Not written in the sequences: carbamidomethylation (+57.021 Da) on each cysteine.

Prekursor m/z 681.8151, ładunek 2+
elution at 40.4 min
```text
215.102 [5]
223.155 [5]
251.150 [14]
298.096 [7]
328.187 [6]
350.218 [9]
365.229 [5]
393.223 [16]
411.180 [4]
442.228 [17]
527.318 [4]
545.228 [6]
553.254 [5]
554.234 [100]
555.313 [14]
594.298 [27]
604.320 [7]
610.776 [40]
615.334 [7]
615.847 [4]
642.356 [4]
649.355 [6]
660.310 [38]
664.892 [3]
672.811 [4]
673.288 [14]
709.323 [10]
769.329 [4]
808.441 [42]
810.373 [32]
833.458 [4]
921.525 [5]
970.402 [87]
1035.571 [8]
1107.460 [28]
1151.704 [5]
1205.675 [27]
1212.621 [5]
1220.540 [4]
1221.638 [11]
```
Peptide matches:
#1 [Carbamyl]-VLHCTDSGFGAR (high)
Theoretical neutral mass: 1361.6146 Da
Precursor error: +0.7 ppm
Bond coverage: 6 of 11
Source protein: Large proline-rich protein BAG6 (BAG6, P46379)
Protein positions: 853-864
Organism: Homo sapiens
Observed mass: 1361.616 Da
Matched peaks: 223.155 is internal LH-CO; 251.150 is internal LH; 298.096 is internal HC; 365.229 is a3; 393.223 is b3; 411.180 is internal LHC; 545.228 is y10-H2O++; 553.254 is b4; 554.234 is y10++; 594.298 is y6; 610.776 is y11++; 672.811 is precursor-H2O++; 709.323 is y7; 769.329 is b6; 810.373 is y8; 970.402 is y9; 1107.460 is y10; 1220.540 is y11

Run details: The sample under study is from Homo sapiens. Conditions of this sample: strain: BT-474; material: cultured breast cancer cells; extract: full proteome, hydrophilic strong anion exchange fractionation; fraction: 5. Fragmentation mode: HCD.